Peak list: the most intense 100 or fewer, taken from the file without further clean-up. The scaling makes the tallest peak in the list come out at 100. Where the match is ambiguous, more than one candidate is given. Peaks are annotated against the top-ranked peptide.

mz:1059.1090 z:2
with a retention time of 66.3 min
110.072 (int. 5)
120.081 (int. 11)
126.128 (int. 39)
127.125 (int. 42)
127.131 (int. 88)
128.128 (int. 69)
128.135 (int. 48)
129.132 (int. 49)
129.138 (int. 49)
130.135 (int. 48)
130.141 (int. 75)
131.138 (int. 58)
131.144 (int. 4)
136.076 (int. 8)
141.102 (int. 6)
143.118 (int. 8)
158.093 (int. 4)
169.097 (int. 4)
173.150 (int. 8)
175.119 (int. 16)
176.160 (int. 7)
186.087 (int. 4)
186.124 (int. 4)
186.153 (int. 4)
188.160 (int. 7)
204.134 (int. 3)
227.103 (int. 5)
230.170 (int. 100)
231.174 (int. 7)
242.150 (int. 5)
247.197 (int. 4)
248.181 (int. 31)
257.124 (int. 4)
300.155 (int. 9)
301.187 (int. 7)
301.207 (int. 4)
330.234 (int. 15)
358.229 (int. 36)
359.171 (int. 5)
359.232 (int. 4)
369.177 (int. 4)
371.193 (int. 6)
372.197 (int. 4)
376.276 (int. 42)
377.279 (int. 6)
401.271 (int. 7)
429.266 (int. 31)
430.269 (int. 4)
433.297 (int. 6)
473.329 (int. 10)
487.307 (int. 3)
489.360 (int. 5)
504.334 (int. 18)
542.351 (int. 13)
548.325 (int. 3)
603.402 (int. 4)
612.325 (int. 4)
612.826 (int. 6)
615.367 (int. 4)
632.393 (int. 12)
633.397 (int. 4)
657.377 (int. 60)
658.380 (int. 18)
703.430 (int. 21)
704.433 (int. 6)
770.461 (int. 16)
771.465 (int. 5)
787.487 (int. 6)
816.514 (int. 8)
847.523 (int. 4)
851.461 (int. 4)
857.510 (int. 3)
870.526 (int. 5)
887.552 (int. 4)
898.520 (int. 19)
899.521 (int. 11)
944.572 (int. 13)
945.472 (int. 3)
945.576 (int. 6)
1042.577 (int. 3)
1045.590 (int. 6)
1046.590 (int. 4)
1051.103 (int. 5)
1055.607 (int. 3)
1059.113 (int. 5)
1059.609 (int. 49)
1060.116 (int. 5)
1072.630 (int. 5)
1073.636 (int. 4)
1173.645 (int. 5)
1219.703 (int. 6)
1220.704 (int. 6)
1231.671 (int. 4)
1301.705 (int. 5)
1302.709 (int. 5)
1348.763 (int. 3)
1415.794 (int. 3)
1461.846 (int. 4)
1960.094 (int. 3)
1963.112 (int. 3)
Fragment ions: y1 = 376.276, y2 = 504.334, y3 = 632.393, y4 = 703.430, y5 = 816.514, y6 = 887.552, y7 = 944.572, y8 = 1072.630, y9 = 1219.703, b1 = 358.229, b2 = 429.266, b3 = 542.351, b4 = 657.377, b5 = 770.461, b6 = 898.520, b7 = 1045.590, b8 = 1173.645, b10 = 1301.705, y2-NH3 = 487.307, y3-NH3 = 615.367, y6-NH3 = 870.526, y8-NH3 = 1055.607, a1 = 330.234, a2 = 401.271, precursor 2+ = 1059.113, int(QG-CO) = 158.093, int(QG) = 186.087, int(LQ) = 242.150, int(QQ) = 257.124, int(ALD) = 300.155, Imm-F = 120.081, whole tag = 230.170, tag reporter = 126.128, tag reporter = 127.125, tag reporter = 127.131, tag reporter = 128.128, tag reporter = 128.135, tag reporter = 129.132, tag reporter = 129.138, tag reporter = 130.135, tag reporter = 130.141, tag reporter = 131.138, tag reporter = 131.144, whole tag isotope = 231.174, b1 isotope = 359.232, y1 isotope = 377.279, b2 isotope = 430.269, y3 isotope = 633.397, b4 isotope = 658.380, y4 isotope = 704.433, b5 isotope = 771.465, b6 isotope = 899.521, y7 isotope = 945.576, b7 isotope = 1046.590, y8 isotope = 1073.636, y9 isotope = 1220.704, b10 isotope = 1302.709
Putative peptide: (+229.16)-QALDLQFQGAIAQQK(+229.16) (prob. 99%)
PTMs: a TMT 6/10/11-plex tag on the N-terminus and a TMT 6/10/11-plex tag on K15 | Monoisotopic mass: 2116.2046 Da | Share of listed intensity explained: 80% | Backbone bonds with an ion: 14 of 14 | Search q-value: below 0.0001 | Measured neutral mass: 2116.203 Da

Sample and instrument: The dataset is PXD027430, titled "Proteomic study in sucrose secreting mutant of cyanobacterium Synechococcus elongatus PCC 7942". The sample material stems from Synechococcus elongatus PCC 7942 = FACHB-805. Recorded for this sample: strain: PCC 7942. Peptides were produced with trypsin as the protease. Acquisition instrument: Q Exactive HF.